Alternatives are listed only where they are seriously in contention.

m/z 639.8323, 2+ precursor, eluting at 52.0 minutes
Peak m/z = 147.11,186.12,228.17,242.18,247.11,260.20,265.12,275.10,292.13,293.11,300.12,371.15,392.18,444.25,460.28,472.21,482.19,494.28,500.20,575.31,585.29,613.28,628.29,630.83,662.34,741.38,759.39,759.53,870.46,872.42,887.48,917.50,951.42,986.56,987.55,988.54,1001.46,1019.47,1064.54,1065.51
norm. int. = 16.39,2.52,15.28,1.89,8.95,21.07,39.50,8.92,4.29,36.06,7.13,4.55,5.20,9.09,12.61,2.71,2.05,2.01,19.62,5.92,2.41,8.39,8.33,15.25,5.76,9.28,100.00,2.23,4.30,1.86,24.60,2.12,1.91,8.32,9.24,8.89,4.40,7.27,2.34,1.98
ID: EYVKPSDAELK, confident
Formula: C57H91N13O20; Mass error: -0.2 ppm; Matched intensity: 88%; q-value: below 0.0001; Residues the ladder does not order: E1-Y2, A8-E9
What each peak is: 147.11 y1, 260.20 y2, 460.28 y4, 575.31 y5, 662.34 y6, 759.39 y7, 887.48 y8, 444.25 y8(2+), 986.56 y9, 293.11 b2, 392.18 b3, 1019.47 b9, 242.18 y2-H2O, 741.38 y7-H2O, 870.46 y8-NH3, 275.10 b2-H2O, 872.42 b8-H2O, 1001.46 b9-H2O, 265.12 a2, 630.83 prec-H2O(2+), 228.17 VK internal, 300.12 PSD internal, 371.15 PSDA internal, 500.20 PSDAE internal, 613.28 PSDAEL internal, 987.55 y9 isotope

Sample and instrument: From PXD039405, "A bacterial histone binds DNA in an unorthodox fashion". The sample: organism: Bdellovibrio bacteriovorus; material: cells; extract: whole cell extract; method: Q Exactive, HCD, 120 min gradient. For digestion, trypsin was used. The method of fragmentation was HCD.